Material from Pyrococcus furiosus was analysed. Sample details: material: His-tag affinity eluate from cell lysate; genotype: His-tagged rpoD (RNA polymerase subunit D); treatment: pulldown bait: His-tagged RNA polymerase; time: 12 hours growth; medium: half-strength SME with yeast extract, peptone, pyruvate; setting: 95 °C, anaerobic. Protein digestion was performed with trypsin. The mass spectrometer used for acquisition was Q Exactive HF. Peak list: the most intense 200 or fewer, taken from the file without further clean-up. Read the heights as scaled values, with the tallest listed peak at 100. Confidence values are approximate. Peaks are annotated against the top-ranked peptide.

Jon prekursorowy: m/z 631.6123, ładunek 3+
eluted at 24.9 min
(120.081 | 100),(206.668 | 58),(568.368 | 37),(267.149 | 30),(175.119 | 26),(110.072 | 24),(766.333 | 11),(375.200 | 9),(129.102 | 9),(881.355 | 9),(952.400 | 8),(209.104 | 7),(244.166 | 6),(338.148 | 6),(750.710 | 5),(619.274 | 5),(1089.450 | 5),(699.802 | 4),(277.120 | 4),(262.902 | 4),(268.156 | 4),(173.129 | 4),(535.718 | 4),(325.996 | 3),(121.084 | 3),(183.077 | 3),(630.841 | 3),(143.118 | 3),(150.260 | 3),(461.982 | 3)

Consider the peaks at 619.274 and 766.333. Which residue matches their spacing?
The match is phenylalanine (F): gap 147.059, residue mass 147.068.

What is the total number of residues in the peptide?
Its length is 16 residues.

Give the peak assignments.
imm(H) = 110.072 | imm(F) = 120.081 | imm(F) M+1 = 121.084 | y1 = 175.119 | internal AH = 209.104 | a2 = 267.149 | internal FE = 277.120 | y3 = 375.200 | y5 = 619.274 | y12++ = 699.802 | y6 = 766.333 | y7 = 881.355 | y8 = 952.400 | y9 = 1089.450

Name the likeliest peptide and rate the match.
FFEAHTAHADFEDAER 0.99

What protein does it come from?
Proline--tRNA ligase (proS, Q8U1C4), residues 158 to 173.

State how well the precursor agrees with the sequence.
The theoretical m/z is 631.6115, which gives an error of +1.3 ppm.